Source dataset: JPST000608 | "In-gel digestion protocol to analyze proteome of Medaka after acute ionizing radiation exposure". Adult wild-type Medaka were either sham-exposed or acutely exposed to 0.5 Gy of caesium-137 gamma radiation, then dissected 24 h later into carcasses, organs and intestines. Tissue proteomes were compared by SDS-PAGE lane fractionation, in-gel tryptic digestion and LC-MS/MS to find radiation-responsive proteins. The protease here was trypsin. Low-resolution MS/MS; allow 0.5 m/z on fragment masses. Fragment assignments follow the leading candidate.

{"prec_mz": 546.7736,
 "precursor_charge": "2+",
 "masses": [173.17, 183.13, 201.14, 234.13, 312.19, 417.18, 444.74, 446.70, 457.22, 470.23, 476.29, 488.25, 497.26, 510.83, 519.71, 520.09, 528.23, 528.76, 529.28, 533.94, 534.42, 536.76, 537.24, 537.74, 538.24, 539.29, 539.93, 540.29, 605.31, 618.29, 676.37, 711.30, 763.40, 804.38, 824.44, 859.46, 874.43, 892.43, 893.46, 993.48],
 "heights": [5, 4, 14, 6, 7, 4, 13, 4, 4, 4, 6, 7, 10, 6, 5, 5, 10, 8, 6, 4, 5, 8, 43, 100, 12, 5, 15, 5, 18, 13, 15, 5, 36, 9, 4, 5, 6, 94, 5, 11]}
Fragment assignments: 234.13 (y2+); 476.29 (y4+); 605.31 (y5+); 676.37 (y6+); 763.40 (y7+); 892.43 (y8+); 446.70 (y8++); 993.48 (y9+); 497.26 (y9++); 201.14 (b2+); 417.18 (b4+); 488.25 (b5+); 859.46 (b8+); 874.43 (y8-H2O+); 183.13 (b2-H2O+); 312.19 (b3-H2O+); 470.23 (b5-H2O+); 173.17 (a2+); 537.74 (precursor-H2O++); 893.46 (y8+ iso1)
Suggested sequence: VTESAEELSK - firm
Modified residues: none | Chemical formula: C45H77N11O20 | Calculated monoisotopic mass: 1091.5346 Da | Cleavages seen: 7 of 9 | Observed mass: 1091.533 Da